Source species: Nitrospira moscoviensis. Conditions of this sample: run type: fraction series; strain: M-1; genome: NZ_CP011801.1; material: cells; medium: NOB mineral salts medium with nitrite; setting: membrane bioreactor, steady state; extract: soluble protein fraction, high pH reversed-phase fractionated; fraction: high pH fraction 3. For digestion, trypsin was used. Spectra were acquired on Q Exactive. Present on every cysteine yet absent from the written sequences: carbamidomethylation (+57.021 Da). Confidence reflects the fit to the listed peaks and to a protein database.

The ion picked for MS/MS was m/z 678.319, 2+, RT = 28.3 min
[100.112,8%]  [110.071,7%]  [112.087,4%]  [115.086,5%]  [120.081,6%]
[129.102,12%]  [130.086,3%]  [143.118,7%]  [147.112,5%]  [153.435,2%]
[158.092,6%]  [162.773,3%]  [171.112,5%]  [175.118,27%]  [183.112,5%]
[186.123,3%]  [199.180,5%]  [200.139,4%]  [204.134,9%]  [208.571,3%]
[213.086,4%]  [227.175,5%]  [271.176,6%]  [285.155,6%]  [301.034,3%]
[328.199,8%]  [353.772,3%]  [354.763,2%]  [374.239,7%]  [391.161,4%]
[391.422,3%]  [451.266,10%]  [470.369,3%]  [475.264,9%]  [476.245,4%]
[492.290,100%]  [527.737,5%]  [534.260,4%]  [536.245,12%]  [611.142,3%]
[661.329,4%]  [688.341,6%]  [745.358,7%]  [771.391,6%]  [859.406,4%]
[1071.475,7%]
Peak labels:
129.102 y1-H2O
536.245 y11++
204.134 y2
1071.475 y11
745.358 y8
143.118 a2
374.239 y4
688.341 y7
285.155 b3
171.112 b2
527.737 y11-NH3++
147.112 y1
859.406 y9
186.123 y2-H2O
130.086 y1-NH3
Leading candidate: LGNPDNGPGCGLGK, probability 0.99
Modifications: only the fixed ones; Elemental formula: C55H90N18O20S; Explained intensity: 27%; Cleavages seen: 8 of 13; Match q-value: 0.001; Measured neutral mass: 1354.623 Da; Stretches of unproven order: L1-G2, P4-D5, P8-C10, G11-L12